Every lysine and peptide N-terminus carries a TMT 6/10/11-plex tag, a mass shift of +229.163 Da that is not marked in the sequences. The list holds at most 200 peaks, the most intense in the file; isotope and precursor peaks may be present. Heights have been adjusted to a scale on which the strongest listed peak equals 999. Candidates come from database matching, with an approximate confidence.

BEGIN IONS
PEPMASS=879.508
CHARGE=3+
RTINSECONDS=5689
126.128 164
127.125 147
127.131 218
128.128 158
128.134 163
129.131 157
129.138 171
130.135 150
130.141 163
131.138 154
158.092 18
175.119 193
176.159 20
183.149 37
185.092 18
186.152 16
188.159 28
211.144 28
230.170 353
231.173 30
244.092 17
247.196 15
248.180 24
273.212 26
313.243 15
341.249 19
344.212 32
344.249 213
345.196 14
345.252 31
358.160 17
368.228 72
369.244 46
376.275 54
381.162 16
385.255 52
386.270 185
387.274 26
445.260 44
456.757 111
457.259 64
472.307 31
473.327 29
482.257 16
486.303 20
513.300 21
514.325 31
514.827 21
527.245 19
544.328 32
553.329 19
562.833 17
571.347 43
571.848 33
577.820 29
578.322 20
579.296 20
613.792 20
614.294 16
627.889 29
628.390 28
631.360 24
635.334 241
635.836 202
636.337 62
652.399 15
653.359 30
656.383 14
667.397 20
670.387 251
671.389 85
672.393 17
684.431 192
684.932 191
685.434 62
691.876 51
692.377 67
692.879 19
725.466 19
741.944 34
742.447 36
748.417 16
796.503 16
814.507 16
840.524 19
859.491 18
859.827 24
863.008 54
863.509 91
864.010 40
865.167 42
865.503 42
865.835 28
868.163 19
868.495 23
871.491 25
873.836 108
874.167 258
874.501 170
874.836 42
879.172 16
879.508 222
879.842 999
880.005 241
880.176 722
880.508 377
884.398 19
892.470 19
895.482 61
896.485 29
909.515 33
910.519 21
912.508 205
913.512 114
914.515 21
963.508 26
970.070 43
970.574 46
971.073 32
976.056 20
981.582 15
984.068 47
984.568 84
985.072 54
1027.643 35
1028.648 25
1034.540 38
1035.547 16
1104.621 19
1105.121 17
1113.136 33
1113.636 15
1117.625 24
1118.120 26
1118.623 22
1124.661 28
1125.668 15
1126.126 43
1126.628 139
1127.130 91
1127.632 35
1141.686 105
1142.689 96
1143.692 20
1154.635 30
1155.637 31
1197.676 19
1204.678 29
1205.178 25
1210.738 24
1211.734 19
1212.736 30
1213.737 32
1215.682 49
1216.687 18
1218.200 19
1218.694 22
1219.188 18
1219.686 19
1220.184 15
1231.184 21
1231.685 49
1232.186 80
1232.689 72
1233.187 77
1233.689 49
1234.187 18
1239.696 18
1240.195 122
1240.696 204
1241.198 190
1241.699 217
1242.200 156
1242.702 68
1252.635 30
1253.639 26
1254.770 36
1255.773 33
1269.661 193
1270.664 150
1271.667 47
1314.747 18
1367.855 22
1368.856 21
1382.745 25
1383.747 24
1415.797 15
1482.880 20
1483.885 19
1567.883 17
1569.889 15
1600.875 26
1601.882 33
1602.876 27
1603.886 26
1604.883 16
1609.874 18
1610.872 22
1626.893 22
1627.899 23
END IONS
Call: RPSVQDLEDLINKPSTPLR
Match confidence: almost certain, 99%
Runners-up: n/a
PTMs: only the fixed ones; Monoisotopic mass: 2635.5063 Da; Explained intensity: 58%; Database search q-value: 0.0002; Order not fixed by the main ion series: P2-D6, P14-S15, P17-L18
Marked peaks: 230.170 whole tag | 874.167 prec-NH3(3+) M+1 | 670.387 y6 | 635.334 b9(2+) | 879.508 prec(3+) | 127.131 reporter | 912.508 b6 | 635.836 b9(2+) M+1 | 1269.661 b9 | 175.119 y1 | 684.431 y10(2+) | 684.932 y10(2+) M+1 | 386.270 b1 | 129.138 reporter | 874.501 prec-NH3(3+) M+2 | 126.128 reporter | 128.134 reporter | 130.141 reporter | 128.128 reporter | 129.131 reporter | 131.138 reporter | 130.135 reporter | 1270.664 b9 M+1 | 127.125 reporter | 1126.628 b16(2+) | 913.512 b6 M+1 | 456.757 b6(2+) | 873.836 prec-NH3(3+) | 1141.686 y8 | 1142.689 y8 M+1 | 1127.130 b16(2+) M+1 | 863.509 y13(2+) M+1 | 671.389 y6 M+1 | 984.568 b13(2+) M+1 | 368.228 y3-NH3 | 692.377 b10(2+) M+1 | 457.259 b6(2+) M+1 | 636.337 b9(2+) M+2 | 685.434 y10(2+) M+2 | 895.482 b6-NH3 | 985.072 b13(2+) M+2 | 863.008 y13(2+) | 385.255 y3 | 691.876 b10(2+) | 1271.667 b9 M+2 | 984.068 b13(2+) | 1126.126 y18(2+) | 571.347 y8(2+) | 874.836 prec-NH3(3+) M+3 | 864.010 y13(2+) M+2 | 183.149 int PL-CO | 1254.770 y9 | 742.447 y11(2+) M+1 | 1027.643 y7 | 1127.632 b16(2+) M+2 | 741.944 y11(2+) | 1255.773 y9 M+1 | 571.848 y8(2+) M+1 | 514.325 y7(2+) | 1155.637 b8 M+1 | 472.307 int NK | 1154.635 b8 | 1252.635 b9-NH3 | 653.359 y6-NH3 | 231.173 whole tag M+1 | 896.485 b6-NH3 M+1 | 577.820 b8(2+) | 627.889 y9(2+) | 1124.661 y8-NH3 | 211.144 int PL | 628.390 y9(2+) M+1 | 1118.120 b16-H2O(2+) M+1 | 387.274 b1 M+1 | 1253.639 b9-NH3 M+1 | 1382.745 b10 | 1028.648 y7 M+1 | 1117.625 b16-H2O(2+) | 1383.747 b10 M+1 | 1610.872 b12 M+1 | 1118.623 b16-H2O(2+) M+2 | 1367.855 y10 | 513.300 b7(2+) | 914.515 b6 M+2 | 514.827 y7(2+) M+1 | 1368.856 y10 M+1 | 486.303 y4 | 1482.880 y11 | 578.322 b8(2+) M+1 | 1143.692 y8 M+2 | 1483.885 y11 M+1 | 527.245 int PSVQD | 553.329 b3-NH3 | 692.879 b10(2+) M+2 | 185.092 int PS | 1609.874 b12 | 158.092 y1-NH3 | 672.393 y6 M+2 | 358.160 int DLE | 244.092 int QD | 562.833 y8-NH3(2+) | 748.417 b11(2+) | 1125.668 y8-NH3 M+1 | 652.399 b4-NH3

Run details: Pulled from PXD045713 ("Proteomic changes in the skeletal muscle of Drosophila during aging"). Sample species: Drosophila melanogaster. Experimental condition: run type: fraction series; strain: w1118; material: thorax (skeletal muscle), male; mixed conditions: age 1 week and 8 weeks; fraction: 1. Digestion was done with trypsin. Instrument: Orbitrap Fusion; fragmentation: HCD.